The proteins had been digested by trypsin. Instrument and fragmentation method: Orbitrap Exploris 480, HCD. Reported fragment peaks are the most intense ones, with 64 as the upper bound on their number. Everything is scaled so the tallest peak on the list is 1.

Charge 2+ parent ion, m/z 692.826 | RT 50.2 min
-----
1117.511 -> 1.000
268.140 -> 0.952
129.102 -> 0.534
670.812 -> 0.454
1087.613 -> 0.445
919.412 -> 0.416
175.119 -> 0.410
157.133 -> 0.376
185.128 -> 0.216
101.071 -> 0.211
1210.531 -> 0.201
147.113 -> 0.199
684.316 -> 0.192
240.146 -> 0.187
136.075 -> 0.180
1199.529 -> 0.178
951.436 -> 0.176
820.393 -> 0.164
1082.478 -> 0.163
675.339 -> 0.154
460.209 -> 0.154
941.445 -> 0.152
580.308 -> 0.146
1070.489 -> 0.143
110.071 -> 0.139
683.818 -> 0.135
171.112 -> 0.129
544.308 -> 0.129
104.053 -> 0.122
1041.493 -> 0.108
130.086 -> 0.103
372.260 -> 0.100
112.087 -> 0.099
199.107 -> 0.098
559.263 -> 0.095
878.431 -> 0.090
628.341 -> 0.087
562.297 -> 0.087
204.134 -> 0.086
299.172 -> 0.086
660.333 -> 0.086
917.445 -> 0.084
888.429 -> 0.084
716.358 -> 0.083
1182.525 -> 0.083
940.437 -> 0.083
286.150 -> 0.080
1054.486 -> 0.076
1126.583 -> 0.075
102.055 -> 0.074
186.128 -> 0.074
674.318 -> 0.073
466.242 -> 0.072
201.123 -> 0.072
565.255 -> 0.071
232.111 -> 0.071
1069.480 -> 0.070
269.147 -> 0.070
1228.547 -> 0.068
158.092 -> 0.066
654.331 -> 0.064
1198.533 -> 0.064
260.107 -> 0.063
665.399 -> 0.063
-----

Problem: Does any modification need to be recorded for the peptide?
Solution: Yes, the peptide carries cyclisation to pyroglutamate on the N-terminus.

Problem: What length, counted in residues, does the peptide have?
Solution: 11 residues long.

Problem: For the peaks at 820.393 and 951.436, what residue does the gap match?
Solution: The separation is 131.043, consistent with methionine (M) at residue mass 131.040.

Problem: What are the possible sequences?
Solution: (-17.03)-QRPTPEQMMQR [99%]

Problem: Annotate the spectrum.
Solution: 101.071 [immonium Q] | 102.055 [immonium E] | 104.053 [immonium M] | 112.087 [immonium R-NH3] | 158.092 [y1-NH3] | 171.112 [int(PT-CO)] | 175.119 [y1] | 199.107 [int(PT)] | 232.111 [int(QM-CO)] | 240.146 [a2] | 260.107 [int(QM)] | 268.140 [b2] | 286.150 [y2-NH3] | 460.209 [y7++] | 466.242 [b4] | 559.263 [y9++] | 565.255 [y4] | 674.318 [b6-H2O] | 683.818 [prec-H2O++] | 684.316 [prec-NH3++] | 820.393 [b7] | 919.412 [y7] | 951.436 [b8] | 1054.486 [a9] | 1082.478 [b9] | 1117.511 [y9] | 1210.531 [b10]